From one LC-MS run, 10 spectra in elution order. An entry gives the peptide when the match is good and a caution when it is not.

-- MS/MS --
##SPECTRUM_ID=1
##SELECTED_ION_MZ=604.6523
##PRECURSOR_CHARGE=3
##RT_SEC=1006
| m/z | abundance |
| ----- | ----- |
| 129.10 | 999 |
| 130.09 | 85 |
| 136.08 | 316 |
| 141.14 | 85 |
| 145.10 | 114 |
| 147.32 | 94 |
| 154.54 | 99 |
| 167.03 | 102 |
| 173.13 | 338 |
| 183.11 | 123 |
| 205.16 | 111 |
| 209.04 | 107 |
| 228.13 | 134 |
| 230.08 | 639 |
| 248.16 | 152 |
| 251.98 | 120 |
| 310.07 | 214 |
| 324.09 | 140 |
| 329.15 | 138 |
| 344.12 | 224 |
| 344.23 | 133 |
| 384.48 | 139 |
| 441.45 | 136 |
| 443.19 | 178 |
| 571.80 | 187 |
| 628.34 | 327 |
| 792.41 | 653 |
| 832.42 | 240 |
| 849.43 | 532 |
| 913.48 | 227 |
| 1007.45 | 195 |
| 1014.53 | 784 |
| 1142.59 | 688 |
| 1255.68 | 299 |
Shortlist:
1. INDNVLQTSHERGVTK at M+1, probability 0.90
Molecular formula: C75H127N25O27; Share of listed intensity explained: 69%; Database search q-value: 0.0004
Explained peaks: 248.16 is y2+ +TK; 913.48 is y8+; 1014.53 is y9+ +T; 1142.59 is y10+ +Q; 571.80 is y10++; 1255.68 is y11+ +L; 628.34 is y11++; 792.41 is y14++ +DNV; 849.43 is y15++ +N; 228.13 is b2+ +IN; 129.10 is y1-H2O+; 130.09 is y1-NH3+; 230.08 is internal ND; 329.15 is internal DNV; 344.12 is internal NDN; 443.19 is internal NDNV

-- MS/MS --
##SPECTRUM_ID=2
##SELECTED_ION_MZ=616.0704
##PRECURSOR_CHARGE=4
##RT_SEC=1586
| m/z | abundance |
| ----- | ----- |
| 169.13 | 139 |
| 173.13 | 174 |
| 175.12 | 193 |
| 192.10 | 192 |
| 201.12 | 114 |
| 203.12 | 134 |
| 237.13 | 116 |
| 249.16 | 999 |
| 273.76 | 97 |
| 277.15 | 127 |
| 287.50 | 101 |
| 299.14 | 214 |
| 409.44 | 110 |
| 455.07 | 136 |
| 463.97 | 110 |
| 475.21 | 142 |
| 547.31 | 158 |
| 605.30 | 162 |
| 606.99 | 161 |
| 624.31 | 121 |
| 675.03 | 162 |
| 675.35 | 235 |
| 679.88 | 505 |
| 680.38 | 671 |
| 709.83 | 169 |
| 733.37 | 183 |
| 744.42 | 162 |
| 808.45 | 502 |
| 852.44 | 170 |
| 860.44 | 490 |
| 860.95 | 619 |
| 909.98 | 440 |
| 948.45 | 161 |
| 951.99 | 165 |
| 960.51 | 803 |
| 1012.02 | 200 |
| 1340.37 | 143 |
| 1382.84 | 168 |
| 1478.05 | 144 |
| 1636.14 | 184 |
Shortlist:
1. LYYTTVTASREVKSQQAEVMR at M+1, probability 0.90
Molecular formula: C106H174N30O35S; Share of listed intensity explained: 51%; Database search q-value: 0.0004
Explained peaks: 175.12 is y1+ +R; 203.12 is y3++ +VM; 605.30 is y5+ +AE; 733.37 is y6+ +Q; 948.45 is y8+ +SQ; 860.44 is y15++; 909.98 is y16++ +V; 606.99 is y16+++; 960.51 is y17++ +T; 277.15 is b2+ +LY; 951.99 is y17-NH3++; 624.31 is b5-H2O+; 249.16 is a2+; 173.13 is internal TV-CO; 201.12 is internal TV; 860.95 is y15++ isotope

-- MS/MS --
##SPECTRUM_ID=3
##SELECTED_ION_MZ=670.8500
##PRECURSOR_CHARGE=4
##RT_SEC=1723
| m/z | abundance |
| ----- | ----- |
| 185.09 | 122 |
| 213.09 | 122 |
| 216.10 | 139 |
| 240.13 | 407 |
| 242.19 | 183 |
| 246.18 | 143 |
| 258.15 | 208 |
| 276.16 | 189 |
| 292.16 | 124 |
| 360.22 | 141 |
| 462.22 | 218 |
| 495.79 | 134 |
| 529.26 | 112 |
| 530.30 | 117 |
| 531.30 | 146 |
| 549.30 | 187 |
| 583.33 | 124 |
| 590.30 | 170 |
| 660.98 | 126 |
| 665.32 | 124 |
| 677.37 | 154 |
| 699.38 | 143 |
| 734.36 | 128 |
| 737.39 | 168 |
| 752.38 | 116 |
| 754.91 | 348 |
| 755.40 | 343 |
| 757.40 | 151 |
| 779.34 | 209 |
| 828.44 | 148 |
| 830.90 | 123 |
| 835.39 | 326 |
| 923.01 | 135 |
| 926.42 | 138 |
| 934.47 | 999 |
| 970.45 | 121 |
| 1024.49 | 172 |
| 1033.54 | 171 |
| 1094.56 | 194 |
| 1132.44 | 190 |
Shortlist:
1. SGIKYKQGGVASGFQHVVTNEMNVK at M+2, probability 0.90
Molecular formula: C117H188N34O36S; Share of listed intensity explained: 51%; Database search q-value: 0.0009
Explained peaks: 246.18 is y2+ +VK; 360.22 is y3+ +N; 734.36 is y6+ +NEM; 835.39 is y7+ +T; 934.47 is y8+ +V; 1033.54 is y9+ +V; 830.90 is y15++; 258.15 is b3+ +SGI; 549.30 is b5+ +KY; 754.91 is b15++; 1094.56 is b21++; 240.13 is b3-H2O+; 531.30 is b5-H2O+; 216.10 is internal TN; 242.19 is internal IK; 292.16 is internal KY

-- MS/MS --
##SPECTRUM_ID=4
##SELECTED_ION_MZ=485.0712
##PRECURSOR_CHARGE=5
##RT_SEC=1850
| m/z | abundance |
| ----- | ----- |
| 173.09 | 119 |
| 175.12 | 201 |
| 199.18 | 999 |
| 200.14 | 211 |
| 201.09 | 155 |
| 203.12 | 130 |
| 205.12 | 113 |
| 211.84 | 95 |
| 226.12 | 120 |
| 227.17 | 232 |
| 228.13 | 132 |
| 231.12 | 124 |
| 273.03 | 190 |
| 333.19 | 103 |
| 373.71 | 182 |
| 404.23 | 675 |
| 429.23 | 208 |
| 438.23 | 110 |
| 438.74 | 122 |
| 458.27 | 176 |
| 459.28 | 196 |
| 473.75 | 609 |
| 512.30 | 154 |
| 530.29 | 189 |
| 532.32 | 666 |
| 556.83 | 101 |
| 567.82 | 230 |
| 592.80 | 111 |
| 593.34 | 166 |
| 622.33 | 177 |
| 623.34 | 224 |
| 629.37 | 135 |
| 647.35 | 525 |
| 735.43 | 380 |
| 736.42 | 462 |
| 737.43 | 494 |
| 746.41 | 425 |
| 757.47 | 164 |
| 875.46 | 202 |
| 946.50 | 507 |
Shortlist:
1. IIGAKDHASIQINIAEVDKATGR at M+1, probability 0.98
Molecular formula: C104H178N32O34; Share of listed intensity explained: 64%; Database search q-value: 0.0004
Explained peaks: 175.12 is y1+ +R; 333.19 is y3+ +TG; 404.23 is y4+ +A; 532.32 is y5+ +K; 647.35 is y6+ +D; 746.41 is y7+ +V; 373.71 is y7++; 875.46 is y8+ +E; 438.23 is y8++; 946.50 is y9+ +A; 473.75 is y9++; 530.29 is y10++ +I; 227.17 is b2+ +II; 567.82 is b11++; 429.23 is y8-H2O++; 199.18 is a2+; 173.09 is internal AT; 200.14 is internal AK; 201.09 is internal AE; 228.13 is internal IN

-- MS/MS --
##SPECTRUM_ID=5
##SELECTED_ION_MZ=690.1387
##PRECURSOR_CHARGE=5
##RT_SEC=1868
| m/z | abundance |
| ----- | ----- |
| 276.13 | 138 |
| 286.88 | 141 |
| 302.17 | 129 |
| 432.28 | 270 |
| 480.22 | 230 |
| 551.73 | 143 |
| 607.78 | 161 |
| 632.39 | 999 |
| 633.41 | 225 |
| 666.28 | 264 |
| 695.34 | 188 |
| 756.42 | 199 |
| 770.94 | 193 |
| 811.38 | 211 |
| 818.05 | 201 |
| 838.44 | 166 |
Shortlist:
1. DNLHTEGDHTLDVKMRPTATDTNSYSITIAK at M+2, probability 0.40
2. DNLHTEGDHTLDVKMRPTATDTN(+0.98)SYSITIAK at M+1, probability 0.15
3. DN(+0.98)LHTEGDHTLDVKMRPTATDTNSYSITIAK at M+1, probability 0.10
Explained peaks, taking the likeliest candidate: 432.28 is y4+; 632.39 is y6+ +SI; 480.22 is b4+; 551.73 is b10-H2O++; 666.28 is b12-NH3++; 302.17 is internal SIT

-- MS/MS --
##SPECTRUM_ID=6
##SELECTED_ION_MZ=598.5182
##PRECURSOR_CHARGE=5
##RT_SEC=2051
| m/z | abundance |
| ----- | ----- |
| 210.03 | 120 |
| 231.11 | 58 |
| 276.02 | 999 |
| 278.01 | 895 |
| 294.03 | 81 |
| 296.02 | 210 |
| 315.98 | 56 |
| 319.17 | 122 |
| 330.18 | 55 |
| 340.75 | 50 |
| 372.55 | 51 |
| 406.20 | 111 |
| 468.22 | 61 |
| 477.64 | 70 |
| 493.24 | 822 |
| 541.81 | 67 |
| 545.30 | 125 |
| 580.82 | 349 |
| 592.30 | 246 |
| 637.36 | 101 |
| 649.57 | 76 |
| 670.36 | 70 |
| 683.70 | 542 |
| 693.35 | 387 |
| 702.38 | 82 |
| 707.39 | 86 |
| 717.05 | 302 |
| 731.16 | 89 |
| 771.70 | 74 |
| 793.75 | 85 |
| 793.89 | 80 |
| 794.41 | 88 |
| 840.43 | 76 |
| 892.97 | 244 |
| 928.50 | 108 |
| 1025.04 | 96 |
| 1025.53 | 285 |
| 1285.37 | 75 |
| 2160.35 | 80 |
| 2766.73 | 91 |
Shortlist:
1. HKGGRPLNTGAALQYVRDNVFTVSSGSR at M+1, probability 0.90
Molecular formula: C128H207N43O40; Share of listed intensity explained: 44%; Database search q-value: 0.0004
Explained peaks: 319.17 is y3+ +GSR; 406.20 is y4+ +S; 493.24 is y5+ +S; 592.30 is y6+ +V; 693.35 is y7+ +T; 840.43 is y8+ +F; 793.89 is y14++; 545.30 is b11++; 580.82 is b12++ +A; 637.36 is b13++ +L; 1025.04 is b19++; 683.70 is b19+++; 1025.53 is b19++ isotope

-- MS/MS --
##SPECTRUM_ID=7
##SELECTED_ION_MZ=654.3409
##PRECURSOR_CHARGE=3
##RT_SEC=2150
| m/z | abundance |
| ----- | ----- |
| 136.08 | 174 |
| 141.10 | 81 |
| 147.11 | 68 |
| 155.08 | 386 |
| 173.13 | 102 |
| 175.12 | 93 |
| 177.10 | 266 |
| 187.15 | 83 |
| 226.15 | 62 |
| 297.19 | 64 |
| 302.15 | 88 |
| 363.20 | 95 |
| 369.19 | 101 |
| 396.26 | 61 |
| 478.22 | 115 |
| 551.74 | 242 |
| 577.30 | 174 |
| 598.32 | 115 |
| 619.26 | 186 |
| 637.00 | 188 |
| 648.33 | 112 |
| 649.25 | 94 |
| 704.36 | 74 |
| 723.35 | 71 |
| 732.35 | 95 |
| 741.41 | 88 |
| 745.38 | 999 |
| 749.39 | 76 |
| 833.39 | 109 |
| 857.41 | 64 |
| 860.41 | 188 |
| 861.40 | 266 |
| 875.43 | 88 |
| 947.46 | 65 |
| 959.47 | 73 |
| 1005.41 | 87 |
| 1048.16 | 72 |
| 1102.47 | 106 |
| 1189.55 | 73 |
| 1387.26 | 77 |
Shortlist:
1. ATPGFPAKVMVDPAVDTSR at M+2, probability 0.90
Molecular formula: C86H139N23O27S; Share of listed intensity explained: 44%; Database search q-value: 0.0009
Explained peaks: 175.12 is y1+ +R; 363.20 is y3+ +TS; 478.22 is y4+ +D; 577.30 is y5+ +V; 648.33 is y6+ +A; 745.38 is y7+ +P; 860.41 is y8+ +D; 959.47 is y9+ +V; 155.08 is b2-H2O+; 297.19 is internal PAK; 302.15 is internal PGF; 396.26 is internal PAKV

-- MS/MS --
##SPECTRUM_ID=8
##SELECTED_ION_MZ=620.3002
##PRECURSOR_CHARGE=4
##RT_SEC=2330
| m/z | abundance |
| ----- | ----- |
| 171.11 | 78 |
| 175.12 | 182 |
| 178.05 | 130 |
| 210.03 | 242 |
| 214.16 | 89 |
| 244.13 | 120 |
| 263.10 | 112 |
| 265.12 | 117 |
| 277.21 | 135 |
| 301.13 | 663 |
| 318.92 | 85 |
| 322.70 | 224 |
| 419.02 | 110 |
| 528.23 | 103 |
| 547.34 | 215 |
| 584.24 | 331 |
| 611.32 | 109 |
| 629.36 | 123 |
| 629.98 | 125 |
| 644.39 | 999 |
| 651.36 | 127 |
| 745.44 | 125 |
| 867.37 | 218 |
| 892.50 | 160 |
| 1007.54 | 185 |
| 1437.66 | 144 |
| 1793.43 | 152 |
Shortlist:
1. YHPEGPEGPTYEIDFTPPFKR at M+1, probability 0.90
Molecular formula: C116H161N27O34; Share of listed intensity explained: 65%; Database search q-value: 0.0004
Explained peaks: 175.12 is y1+ +R; 547.34 is y4+ +PFK; 644.39 is y5+ +P; 322.70 is y5++; 745.44 is y6+ +T; 892.50 is y7+ +F; 1007.54 is y8+ +D; 301.13 is b2+ +YH; 584.24 is b5+ +PEG; 867.37 is b8+ +PEG; 263.10 is internal DF; 265.12 is internal TY

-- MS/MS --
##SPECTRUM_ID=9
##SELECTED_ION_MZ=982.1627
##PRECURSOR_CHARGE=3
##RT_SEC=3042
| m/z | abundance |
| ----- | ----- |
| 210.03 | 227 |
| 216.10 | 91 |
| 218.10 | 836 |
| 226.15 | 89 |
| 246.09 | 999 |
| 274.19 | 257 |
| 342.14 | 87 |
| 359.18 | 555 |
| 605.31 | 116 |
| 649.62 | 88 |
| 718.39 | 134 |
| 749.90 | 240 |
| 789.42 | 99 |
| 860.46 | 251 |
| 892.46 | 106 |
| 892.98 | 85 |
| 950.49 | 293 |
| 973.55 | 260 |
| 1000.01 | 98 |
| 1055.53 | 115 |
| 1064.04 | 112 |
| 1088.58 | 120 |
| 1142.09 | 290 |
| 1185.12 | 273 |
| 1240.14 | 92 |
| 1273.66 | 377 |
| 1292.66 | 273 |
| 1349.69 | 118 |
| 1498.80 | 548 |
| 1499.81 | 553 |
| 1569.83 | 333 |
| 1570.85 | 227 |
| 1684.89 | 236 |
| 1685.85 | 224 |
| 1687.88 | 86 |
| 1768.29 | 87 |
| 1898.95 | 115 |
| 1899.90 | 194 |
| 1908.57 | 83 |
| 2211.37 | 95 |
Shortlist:
1. NMISQSGVQVDVDAPKGQDLAAIMAEVR at M+2, probability 0.98
Molecular formula: C123H208N36O43S2; Share of listed intensity explained: 74%; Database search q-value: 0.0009
Explained peaks: 274.19 is y2+ +VR; 605.31 is y5+ +MAE; 718.39 is y6+ +I; 789.42 is y7+ +A; 860.46 is y8+ +A; 973.55 is y9+ +L; 1088.58 is y10+ +D; 1273.66 is y12+ +GQ; 1498.80 is y14+ +PK; 749.90 is y14++; 1569.83 is y15+ +A; 1684.89 is y16+ +D; 892.46 is y17++ +V; 1898.95 is y18+ +D; 1185.12 is y23++; 1292.66 is y25++ +SQ; 246.09 is b2+ +NM; 359.18 is b3+ +I; 1240.14 is y24-H2O++; 342.14 is b3-NH3+; 218.10 is a2+; 216.10 is internal SQ; 226.15 is internal PK; 1499.81 is y14+ isotope

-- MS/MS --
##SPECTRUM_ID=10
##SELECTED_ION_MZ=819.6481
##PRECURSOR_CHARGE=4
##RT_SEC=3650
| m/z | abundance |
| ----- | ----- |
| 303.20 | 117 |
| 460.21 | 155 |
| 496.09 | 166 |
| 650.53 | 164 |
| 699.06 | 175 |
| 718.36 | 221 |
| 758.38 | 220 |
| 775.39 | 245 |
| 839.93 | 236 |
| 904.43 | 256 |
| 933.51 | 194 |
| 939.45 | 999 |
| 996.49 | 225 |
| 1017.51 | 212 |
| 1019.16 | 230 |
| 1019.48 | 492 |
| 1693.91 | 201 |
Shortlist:
1. AFPERFVEC(+57.02)FIAEQNMVSVAIGC(+57.02)ATRDR at M+2, probability 0.60
Explained peaks: 718.36 is y13++; 775.39 is y14++ +N; 939.45 is y17++ +AEQ; 1019.16 is y26+++; 758.38 is internal PERFVE

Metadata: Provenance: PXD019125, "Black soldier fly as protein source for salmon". The biological material was derived from Salmo salar. Experimental condition: material: skin mucus; time: 7 weeks of feeding. The peptides come from proteins digested with trypsin. The instrument in this experiment was Q Exactive; ions were fragmented by HCD.